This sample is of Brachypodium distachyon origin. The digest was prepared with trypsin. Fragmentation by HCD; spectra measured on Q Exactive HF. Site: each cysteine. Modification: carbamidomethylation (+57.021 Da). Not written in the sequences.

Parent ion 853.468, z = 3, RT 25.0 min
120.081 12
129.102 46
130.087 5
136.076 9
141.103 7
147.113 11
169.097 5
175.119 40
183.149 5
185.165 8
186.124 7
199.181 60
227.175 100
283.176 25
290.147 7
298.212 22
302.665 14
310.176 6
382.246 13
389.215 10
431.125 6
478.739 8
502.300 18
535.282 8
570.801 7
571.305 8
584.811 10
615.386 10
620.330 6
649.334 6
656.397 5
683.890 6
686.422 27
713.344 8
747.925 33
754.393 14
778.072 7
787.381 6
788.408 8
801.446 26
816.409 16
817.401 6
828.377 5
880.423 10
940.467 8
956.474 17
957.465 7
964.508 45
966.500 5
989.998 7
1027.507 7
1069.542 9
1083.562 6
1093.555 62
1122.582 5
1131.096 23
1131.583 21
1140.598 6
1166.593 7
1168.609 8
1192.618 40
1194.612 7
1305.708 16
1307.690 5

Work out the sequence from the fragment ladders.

For precursor m/z 853.468 and charge 3+: neutral mass 2557.382 Da.

y ladder (C-terminus first), start = water + proton (19.018):
y1 175.119: +156.101 = R
y2 290.147: +115.028 = D
y3 389.215: +99.068 = V
y4 502.300: +113.085 = L/I
y5 615.386: +113.086 = L/I
y6 686.422: +71.036 = A
y7 801.446: +115.024 = D
y8 964.508: +163.062 = Y
y9 1093.555: +129.047 = E
y10 1192.618: +99.063 = V
y11 1305.708: +113.090 = L/I
Mass difference, last y ion to MH+: 1252.68 = a gap (residues unknown)

Here is the b series, read from the N-terminus and starting from a proton (1.007):
b2 227.175: +226.168 = tentatively L/I + L/I
b3 298.212: +71.037 = A

Across the two ladders, b 298.212 to the complement of y 1305.708: 955.48 = a gap (residues unknown)

So far the sequence reads [226.168 Da]A[955.48 Da]LVEYDALLVDR, with masses in place of the unread parts. Each L may be isoleucine.

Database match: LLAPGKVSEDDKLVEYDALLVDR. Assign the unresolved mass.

The gap of 226.168 is LL, calculated 226.168.
The gap of 955.48 is PGKVSEDDK, calculated 955.461.
The whole peptide comes to 2557.364 Da, against 2557.382 measured.

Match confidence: 99%
Peak annotations:
  227.175 b(2)+
  1093.555 y(9)+
  199.181 a(2)+
  964.508 y(8)+
  175.119 y(1)+
  1192.618 y(10)+
  686.422 y(6)+
  801.446 y(7)+
  283.176 int. PGK
  1131.096 y(20)++
  298.212 b(3)+
  502.300 y(4)+
  1305.708 y(11)+
  754.393 y(20)+++
  382.246 int. PGKV
  615.386 y(5)+
  389.215 y(3)+
  136.076 immonium Y
  940.467 y(16)++
  290.147 y(2)+
  141.103 int. AP-CO
  778.072 y(21)+++
  186.124 int. GK
  989.998 y(17)++
  1166.593 y(21)++
  683.890 b(13)++
  1122.582 y(20)-NH3++
  169.097 int. AP